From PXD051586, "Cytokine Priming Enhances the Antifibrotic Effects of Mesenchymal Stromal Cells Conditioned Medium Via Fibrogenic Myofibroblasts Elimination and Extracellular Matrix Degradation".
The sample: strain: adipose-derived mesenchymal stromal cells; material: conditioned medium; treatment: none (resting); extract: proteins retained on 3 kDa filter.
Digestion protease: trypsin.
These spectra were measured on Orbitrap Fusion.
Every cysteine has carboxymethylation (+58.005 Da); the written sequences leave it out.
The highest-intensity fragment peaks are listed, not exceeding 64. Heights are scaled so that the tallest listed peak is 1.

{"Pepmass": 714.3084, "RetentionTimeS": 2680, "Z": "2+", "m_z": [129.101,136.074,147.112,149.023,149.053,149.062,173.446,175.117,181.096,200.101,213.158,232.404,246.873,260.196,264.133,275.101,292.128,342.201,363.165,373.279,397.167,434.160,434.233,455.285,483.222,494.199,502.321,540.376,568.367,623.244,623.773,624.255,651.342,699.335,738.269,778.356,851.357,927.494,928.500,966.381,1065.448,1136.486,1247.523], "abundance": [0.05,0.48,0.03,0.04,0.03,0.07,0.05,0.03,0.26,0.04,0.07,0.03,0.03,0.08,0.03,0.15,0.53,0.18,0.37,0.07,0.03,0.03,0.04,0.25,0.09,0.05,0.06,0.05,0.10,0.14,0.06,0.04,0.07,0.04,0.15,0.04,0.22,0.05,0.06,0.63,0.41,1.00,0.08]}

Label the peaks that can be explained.
immonium Y (136.074); y1 (175.117); int. QA (200.101); a2 (264.133); b2-NH3 (275.101); b2 (292.128); b3 (363.165); y4 (494.199); y5 (623.244); y11-H2O^2 (623.773); y6 (738.269); y7 (851.357); y8 (966.381); y9 (1065.448); y10 (1136.486); y11-NH3 (1247.523)

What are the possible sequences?
YQAVDLDECASR (prob. 0.99)

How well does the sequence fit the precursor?
That is an error of -0.8 ppm, since the calculated m/z is 714.3090.

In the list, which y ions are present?
y1, y4, y5, y6, y7, y8, y9 and y10.

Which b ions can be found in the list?
b2 and b3.